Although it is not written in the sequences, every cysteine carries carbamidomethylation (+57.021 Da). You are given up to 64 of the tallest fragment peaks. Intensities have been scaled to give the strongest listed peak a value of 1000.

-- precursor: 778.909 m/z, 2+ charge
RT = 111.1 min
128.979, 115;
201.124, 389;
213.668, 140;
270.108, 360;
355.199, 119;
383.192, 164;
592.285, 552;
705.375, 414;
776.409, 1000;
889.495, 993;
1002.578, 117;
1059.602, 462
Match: DLGPDGLIAICLSGR
P(correct): 0.99
Runners-up: nothing close
Elemental formula: C66H113N19O22S
Calculated monoisotopic mass: 1555.8028 Da
Backbone bonds with an ion: 7 of 14
Precursor neutral mass: 1555.803 Da
Order taken from the database: D1-P4, C11-R15
Identified fragments: 201.124 (a2), 270.108 (int(GPD)), 355.199 (a4), 383.192 (b4), 592.285 (y5), 705.375 (y6), 776.409 (y7), 889.495 (y8), 1002.578 (y9), 1059.602 (y10)

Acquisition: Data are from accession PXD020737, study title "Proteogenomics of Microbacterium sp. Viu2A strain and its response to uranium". The sample was sourced from Microbacterium sp. Sample details: strain: Viu2A. Enzyme used for proteolysis: trypsin. Instrument for these spectra: Q Exactive HF.